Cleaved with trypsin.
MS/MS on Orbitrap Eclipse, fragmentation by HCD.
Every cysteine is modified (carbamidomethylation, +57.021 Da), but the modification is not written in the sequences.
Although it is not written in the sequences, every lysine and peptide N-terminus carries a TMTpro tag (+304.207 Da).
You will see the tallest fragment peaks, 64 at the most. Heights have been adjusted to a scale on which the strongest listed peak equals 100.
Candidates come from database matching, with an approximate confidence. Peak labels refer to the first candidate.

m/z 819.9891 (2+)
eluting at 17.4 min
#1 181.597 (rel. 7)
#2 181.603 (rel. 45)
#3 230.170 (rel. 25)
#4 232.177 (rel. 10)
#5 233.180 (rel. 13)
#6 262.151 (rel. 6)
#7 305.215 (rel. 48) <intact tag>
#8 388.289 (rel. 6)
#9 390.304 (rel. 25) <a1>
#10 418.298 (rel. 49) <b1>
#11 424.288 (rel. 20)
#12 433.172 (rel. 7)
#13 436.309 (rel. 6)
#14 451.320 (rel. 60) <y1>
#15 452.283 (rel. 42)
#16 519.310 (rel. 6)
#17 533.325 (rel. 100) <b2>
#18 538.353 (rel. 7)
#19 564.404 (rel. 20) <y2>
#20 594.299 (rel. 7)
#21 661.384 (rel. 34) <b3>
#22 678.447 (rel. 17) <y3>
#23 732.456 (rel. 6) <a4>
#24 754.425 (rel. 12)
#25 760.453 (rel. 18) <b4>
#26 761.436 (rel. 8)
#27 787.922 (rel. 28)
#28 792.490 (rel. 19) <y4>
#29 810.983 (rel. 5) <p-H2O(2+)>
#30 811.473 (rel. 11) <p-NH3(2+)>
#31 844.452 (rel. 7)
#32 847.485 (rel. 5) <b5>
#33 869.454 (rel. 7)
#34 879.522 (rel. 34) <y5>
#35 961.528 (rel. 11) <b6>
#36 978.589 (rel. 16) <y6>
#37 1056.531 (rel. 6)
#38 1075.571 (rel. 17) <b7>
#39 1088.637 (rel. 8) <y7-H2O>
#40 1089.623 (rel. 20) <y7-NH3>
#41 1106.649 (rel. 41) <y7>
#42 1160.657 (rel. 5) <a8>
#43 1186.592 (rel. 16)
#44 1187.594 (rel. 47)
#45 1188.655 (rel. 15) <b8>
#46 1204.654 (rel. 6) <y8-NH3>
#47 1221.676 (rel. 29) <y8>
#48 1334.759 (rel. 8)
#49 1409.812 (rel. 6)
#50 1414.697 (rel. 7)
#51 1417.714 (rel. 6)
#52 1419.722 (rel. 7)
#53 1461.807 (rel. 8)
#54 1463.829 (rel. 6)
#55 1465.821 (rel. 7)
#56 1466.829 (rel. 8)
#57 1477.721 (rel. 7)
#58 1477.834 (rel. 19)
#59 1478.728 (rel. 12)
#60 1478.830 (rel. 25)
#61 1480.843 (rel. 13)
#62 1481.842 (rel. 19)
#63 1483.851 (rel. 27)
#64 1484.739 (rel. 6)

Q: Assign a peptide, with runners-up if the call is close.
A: LN(+0.98)QVSNNIK (99%)

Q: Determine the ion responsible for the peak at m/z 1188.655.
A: m/z 1188.655 represents b8, namely the first 8 residues (LNQVSNNI), charge 1+.

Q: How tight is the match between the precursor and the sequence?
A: The theoretical value, m/z 819.9872, yields a relative error of +2.4 ppm.